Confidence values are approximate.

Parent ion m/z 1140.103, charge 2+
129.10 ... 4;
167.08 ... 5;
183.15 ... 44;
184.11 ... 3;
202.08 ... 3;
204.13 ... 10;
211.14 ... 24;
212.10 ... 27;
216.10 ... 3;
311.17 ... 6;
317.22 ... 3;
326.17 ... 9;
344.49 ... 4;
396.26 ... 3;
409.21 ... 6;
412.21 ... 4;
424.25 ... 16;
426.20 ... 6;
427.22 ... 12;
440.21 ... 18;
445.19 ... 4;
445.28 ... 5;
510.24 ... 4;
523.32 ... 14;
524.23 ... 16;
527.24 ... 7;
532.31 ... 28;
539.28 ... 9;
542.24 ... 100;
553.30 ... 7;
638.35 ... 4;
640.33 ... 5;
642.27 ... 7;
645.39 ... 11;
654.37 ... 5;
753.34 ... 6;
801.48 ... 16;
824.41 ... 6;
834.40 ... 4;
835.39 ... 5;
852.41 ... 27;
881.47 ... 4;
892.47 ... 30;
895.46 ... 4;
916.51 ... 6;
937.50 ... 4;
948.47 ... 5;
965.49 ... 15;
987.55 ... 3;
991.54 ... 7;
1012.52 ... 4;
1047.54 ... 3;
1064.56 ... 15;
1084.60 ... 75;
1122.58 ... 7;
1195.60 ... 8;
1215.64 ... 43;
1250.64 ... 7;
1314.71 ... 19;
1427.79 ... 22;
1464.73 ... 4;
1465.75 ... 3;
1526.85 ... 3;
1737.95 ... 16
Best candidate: PIDTDPNVLVMPADGVISQLGK [high]
Mods: none
Monoisotopic mass: 2278.1879 Da
Share of listed intensity explained: 85%
Cleavages seen: 17 of 21
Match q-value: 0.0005
Protein: Phosphatidylserine decarboxylase proenzyme (psd, P0A8K3)
Observed mass: 2278.191 Da
Fragment ions: 129.10 is y1-H2O; 183.15 is a2; 184.11 is internal PN-CO; 204.13 is y2; 211.14 is b2; 212.10 is internal PN; 216.10 is internal SQ; 311.17 is internal PNV; 317.22 is y3; 326.17 is b3; 409.21 is b4-H2O; 424.25 is internal PNVL; 426.20 is internal DPNV; 427.22 is b4; 440.21 is internal PADGV; 445.19 is internal IDTD; 445.28 is y4; 523.32 is internal PNVLV; 524.23 is b5-H2O; 532.31 is y5; 542.24 is b5; 553.30 is internal PADGVI; 645.39 is y6; 654.37 is internal PNVLVM; 753.34 is b7; 801.48 is y8; 824.41 is a8; 834.40 is b8-H2O; 835.39 is b8-NH3; 852.41 is b8; 916.51 is y9; 937.50 is a9; 948.47 is b9-NH3; 965.49 is b9; 987.55 is y10; 1047.54 is b10-NH3; 1064.56 is b10; 1084.60 is y11; 1195.60 is b11; 1215.64 is y12; 1314.71 is y13; 1427.79 is y14; 1526.85 is y15; 1737.95 is y17

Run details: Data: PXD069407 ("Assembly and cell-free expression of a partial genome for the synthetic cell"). A multicistronic plasmid carrying several genes relevant to a synthetic cell, forming a partial minimal genome, was expressed in the recombinant PURE cell-free system. The sample: material: cell-free expression reaction (PURE system); time: 16 h at 37 °C; extract: tryptic digest. The protein sample was treated with trypsin for digestion. Which instrument? Q Exactive.